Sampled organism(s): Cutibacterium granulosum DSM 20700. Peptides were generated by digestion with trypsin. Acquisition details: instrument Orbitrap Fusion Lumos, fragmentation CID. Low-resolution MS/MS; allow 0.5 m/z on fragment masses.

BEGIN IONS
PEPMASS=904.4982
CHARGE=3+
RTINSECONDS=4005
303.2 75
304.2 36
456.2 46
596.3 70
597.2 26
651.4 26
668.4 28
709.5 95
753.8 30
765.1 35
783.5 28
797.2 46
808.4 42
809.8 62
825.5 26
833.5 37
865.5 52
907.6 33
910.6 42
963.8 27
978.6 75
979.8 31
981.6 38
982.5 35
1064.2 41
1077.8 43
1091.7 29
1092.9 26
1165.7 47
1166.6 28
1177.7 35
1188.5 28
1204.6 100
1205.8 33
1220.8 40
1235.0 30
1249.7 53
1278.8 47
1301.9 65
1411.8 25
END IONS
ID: WSSPKPQSQGVLDPLLAVVLSQHPK - strong
Monoisotopic mass: 2710.4806 Da
Mass error: -2.9 ppm
Share of listed intensity explained: 41%
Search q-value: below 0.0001
Measured neutral mass: 2710.473 Da
Order not fixed by the main ion series: W1-D13, S21-H23, P24-K25
Peak identities: y5 = 596.3 | y6 = 709.5 | y7 = 808.4 | y8 = 907.6 | y9 = 978.6 | y10 = 1091.7 | y11 = 1204.6 | y12 = 1301.9 | y12++ = 651.4 | b23++ = 1235.0 | b21-H2O++ = 1092.9 | a7 = 783.5 | y5 isotope = 597.2 | y9 isotope = 979.8 | y11 isotope = 1205.8